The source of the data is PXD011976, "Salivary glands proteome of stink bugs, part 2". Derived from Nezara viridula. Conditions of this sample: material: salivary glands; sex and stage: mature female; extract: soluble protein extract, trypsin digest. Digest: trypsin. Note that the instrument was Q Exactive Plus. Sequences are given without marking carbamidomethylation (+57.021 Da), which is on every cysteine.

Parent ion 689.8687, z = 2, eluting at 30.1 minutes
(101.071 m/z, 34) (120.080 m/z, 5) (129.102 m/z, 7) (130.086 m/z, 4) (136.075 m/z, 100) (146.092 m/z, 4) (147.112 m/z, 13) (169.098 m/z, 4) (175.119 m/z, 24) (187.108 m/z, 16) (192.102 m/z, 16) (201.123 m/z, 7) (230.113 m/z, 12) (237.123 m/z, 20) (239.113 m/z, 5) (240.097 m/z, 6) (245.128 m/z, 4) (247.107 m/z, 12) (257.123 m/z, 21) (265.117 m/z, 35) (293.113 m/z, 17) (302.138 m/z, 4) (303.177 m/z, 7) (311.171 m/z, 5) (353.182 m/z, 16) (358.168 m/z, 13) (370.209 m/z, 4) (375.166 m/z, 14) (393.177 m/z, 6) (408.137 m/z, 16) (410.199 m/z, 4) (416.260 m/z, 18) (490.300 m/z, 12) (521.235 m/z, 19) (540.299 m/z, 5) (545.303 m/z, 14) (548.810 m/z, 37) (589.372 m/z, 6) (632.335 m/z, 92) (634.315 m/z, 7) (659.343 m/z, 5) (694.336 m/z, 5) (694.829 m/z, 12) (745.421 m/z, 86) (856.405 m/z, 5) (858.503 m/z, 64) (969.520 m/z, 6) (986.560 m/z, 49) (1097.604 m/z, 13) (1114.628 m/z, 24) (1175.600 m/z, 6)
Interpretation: YTQQLISEIQR (0.99)
Modified residues: none
Formula: C60H99N17O20
Theoretical neutral mass: 1377.7252 Da
Share of listed intensity explained: 75%
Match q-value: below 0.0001
Measured neutral mass: 1377.723 Da
Residues the ladder does not order: Y1-T2
Peaks accounted for: {"175.119": "y1", "303.177": "y2", "416.260": "y3", "545.303": "y4", "632.335": "y5", "745.421": "y6", "858.503": "y7", "986.560": "y8", "1114.628": "y9", "265.117": "b2", "393.177": "b3", "521.235": "b4", "634.315": "b5", "548.810": "y9-H2O 2+", "247.107": "b2-H2O", "375.166": "b3-H2O", "237.123": "a2", "201.123": "internal IS", "230.113": "internal TQ", "257.123": "internal QQ", "370.209": "internal QQL", "101.071": "imm. Q", "136.075": "imm. Y"}